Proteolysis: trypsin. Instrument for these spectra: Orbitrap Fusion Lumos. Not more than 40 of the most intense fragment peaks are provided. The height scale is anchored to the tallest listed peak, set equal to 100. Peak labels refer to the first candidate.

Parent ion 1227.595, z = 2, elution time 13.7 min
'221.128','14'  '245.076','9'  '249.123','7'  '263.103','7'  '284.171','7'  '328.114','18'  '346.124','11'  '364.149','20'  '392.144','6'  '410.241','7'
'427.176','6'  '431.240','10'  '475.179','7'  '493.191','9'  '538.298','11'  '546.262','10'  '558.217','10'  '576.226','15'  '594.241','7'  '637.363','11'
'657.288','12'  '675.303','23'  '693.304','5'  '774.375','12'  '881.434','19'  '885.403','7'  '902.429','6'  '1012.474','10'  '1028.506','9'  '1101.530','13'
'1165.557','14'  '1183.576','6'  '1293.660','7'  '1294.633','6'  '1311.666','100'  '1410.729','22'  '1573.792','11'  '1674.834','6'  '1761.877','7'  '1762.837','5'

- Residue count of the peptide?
  21 residues in total.

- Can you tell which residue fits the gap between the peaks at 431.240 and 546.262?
  Taking the difference yields 115.022, in agreement with aspartate (D), residue mass 115.027.

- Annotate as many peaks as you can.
  a2 = 221.13, internal DE = 245.08, b2 = 249.12, internal FD = 263.10, y2 = 284.17, internal DET-H2O = 328.11, internal DET = 346.12, b3 = 364.15, internal FDE = 392.14, internal PLAQ = 410.24, y3 = 431.24, b4-H2O = 475.18, b4 = 493.19, internal PLAQQ = 538.30, y4 = 546.26, b5-H2O = 576.23, b5 = 594.24, internal PLAQQV = 637.36, y5-H2O = 657.29, y5 = 675.30, b6 = 693.30, y6 = 774.38, y15(2+) = 881.43, y7-NH3 = 885.40, y7 = 902.43, y8-H2O = 1012.47, y9 = 1101.53, y11-H2O = 1293.66, y11-NH3 = 1294.63, y11 = 1311.67, y12 = 1410.73, y13 = 1573.79, y14 = 1674.83, y15 = 1761.88, b16-NH3 = 1762.84

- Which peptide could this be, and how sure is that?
  TFDETVSTYVPLAQQVEDFHK (99%)

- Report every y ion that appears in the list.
  y2, y3, y4, y5, y6, y7, y9, y11, y12, y13, y14 and y15.

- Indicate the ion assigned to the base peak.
  m/z 1311.666 is assigned as y11, that is, the last 11 residues (PLAQQVEDFHK), charge 1+.

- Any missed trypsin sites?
  It has none.

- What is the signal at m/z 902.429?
  Ion: y7. m/z: 902.429. Corresponds to the last 7 residues (QVEDFHK), charge 1+.